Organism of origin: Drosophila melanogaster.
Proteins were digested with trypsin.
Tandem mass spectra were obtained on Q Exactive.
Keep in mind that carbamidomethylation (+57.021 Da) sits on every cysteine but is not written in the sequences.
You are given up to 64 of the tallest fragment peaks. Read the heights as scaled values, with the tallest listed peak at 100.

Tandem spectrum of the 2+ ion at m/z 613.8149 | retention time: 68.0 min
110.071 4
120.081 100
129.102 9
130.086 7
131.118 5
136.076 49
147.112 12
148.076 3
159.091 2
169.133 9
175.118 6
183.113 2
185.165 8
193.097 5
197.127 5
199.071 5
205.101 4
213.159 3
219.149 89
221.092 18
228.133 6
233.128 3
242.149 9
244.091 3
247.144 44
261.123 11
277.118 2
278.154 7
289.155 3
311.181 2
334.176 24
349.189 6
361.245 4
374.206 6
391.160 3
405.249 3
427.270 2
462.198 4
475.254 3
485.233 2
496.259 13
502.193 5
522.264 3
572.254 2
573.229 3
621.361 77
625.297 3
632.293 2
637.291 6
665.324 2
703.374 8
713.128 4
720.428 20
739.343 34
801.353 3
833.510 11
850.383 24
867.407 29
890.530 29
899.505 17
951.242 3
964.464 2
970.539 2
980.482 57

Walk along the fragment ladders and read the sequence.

Precursor: m/z 613.8149; charge: 2+; neutral mass: 1225.615 Da.

Stepping through the y ions from the C-terminus, beginning from water plus a proton (19.018):
y1 147.112: +128.094 = K
y2 278.154: +131.042 = M
y3 349.189: +71.035 = A
y4 496.259: +147.070 = F
y5 625.297: +129.038 = E
y6 739.343: +114.046 = N
y7 867.407: +128.064 = Q
y8 980.482: +113.075 = L/I
Subtracting the last y ion from MH+: 246.14 = a mass that would fit F + V

That gives [246.14]LQNEFAMK; these steps do not settle the rest. Any L could be I.

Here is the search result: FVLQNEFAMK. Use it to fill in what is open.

Gap 246.14 -> FV (246.137)
The peptide's calculated mass is 1225.617 Da.

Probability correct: 0.99
Fragment matches: 147.112 y1; 278.154 y2; 349.189 y3; 496.259 y4; 625.297 y5; 739.343 y6; 867.407 y7; 980.482 y8; 247.144 b2; 129.102 y1-H2O; 130.086 y1-NH3; 261.123 y2-NH3; 850.383 y7-NH3; 219.149 a2; 185.165 internal-VL-CO; 213.159 internal-VL; 242.149 internal-LQ; 244.091 internal-NE; 277.118 internal-EF; 391.160 internal-NEF; 462.198 internal-NEFA; 485.233 internal-LQNE; 120.081 immonium F